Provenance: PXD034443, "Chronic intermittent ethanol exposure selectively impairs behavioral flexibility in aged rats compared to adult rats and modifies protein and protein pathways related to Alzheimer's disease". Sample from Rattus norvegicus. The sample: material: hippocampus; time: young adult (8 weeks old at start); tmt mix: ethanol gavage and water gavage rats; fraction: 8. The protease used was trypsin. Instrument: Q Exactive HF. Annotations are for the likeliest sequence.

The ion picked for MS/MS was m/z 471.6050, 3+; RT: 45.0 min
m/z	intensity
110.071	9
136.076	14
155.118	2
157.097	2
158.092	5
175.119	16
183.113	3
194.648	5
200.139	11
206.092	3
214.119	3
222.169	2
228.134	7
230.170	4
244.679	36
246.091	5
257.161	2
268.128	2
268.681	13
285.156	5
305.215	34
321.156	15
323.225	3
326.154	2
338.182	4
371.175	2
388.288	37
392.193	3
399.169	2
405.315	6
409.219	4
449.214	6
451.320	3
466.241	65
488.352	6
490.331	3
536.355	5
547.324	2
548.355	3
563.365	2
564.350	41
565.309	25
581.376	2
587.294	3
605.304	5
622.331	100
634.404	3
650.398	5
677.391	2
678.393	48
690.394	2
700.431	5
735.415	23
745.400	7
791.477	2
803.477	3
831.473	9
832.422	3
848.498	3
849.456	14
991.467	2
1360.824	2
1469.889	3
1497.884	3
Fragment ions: y1 +R = 175.119, y2 +Y = 338.182, y3 +A = 409.219, y4 +G = 466.241, y5 +V = 565.309, y6 +G = 622.331, y7 +L = 735.415, y8 +N = 849.456, b2 +K[+304.2071]M = 564.350, b3 +N = 678.393, b4 +L = 791.477, b5 +G = 848.498, y1-NH3 = 158.092, y2-NH3 = 321.156, y3-NH3 = 392.193, y4-NH3 = 449.214, y6-NH3 = 605.304, b2-NH3 = 547.324, b5-NH3 = 831.473, a1 = 405.315, a2 = 536.355, a3 = 650.398, int(GV) = 157.097, int(NL-CO) = 200.139, int(GVG) = 214.119, int(NL) = 228.134, int(MN) = 246.091, int(NLG) = 285.156, imm(Y) = 136.076, tag ion = 305.215
Hits:
#1 K[+304.2071]MNLGVGAYR: likely
#2 [+304.2071]-KMNLGVGAYR: long shot
Too few site-determining ions to place the modification firmly.
Precursor neutral mass: 1411.793 Da